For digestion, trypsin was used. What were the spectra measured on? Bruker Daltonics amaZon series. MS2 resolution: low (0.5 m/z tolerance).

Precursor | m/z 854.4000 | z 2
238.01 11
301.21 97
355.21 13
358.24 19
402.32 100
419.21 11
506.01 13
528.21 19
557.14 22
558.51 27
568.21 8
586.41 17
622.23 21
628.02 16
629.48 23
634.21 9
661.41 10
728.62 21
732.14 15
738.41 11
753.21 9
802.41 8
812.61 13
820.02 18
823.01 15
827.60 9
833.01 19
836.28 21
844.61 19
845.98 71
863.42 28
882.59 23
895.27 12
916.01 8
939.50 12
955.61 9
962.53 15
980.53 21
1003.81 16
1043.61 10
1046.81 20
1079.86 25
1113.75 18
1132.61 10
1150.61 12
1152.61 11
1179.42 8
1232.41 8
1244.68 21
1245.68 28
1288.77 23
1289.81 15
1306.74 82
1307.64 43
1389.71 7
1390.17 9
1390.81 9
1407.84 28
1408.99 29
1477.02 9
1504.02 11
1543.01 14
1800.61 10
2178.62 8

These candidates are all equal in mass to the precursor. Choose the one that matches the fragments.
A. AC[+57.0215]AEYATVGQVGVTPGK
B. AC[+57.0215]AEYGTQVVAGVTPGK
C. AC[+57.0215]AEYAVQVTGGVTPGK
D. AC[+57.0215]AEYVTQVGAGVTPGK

B = AC[+57.0215]AEYGTQVVAGVTPGK.

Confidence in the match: 99%
Peaks accounted for: y3 = 301.21, y4 = 402.32, y6 = 558.51, y7 = 629.48, y8 = 728.62, y9 = 827.60, y10 = 955.61, y12 = 1113.75, y15 = 1477.02, b7 = 753.21, b9 = 980.53, b11 = 1150.61, b13 = 1306.74, b14 = 1407.84, b6-H2O = 634.21, b8-H2O = 863.42, b9-H2O = 962.53, b11-H2O = 1132.61, b13-H2O = 1288.77, b14-H2O = 1389.71, b14-NH3 = 1390.81, b13-H2O isotope = 1289.81, b13 isotope = 1307.64, b14 isotope = 1408.99